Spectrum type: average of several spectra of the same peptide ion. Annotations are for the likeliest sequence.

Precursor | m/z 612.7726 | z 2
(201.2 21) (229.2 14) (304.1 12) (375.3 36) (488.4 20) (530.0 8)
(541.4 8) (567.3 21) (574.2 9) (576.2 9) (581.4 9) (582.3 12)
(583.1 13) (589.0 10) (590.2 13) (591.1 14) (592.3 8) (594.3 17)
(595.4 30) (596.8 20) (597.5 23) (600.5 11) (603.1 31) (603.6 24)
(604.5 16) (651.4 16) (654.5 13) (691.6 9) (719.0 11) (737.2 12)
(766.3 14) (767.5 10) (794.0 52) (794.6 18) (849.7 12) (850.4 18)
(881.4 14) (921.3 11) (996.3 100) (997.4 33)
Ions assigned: a2 201.2; b2 229.2; y2 304.1; y3 375.3; y4 488.4; b5 574.2; y5 651.4; b6 737.2; y6 766.3; b7 850.4; y7 881.4; b8 921.3; y8 996.3; y8 13C 997.4
Sequence: DIDDDYLAER, probability 99%
Mods: none
Elemental formula: C51H77N13O22
Theoretical neutral mass: 1223.5306 Da
Bonds covered: 7 of 9

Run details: Sample origin: Rattus norvegicus. Peptides were fragmented with CID. Fragments were measured at unit resolution, so match them within 0.5 m/z.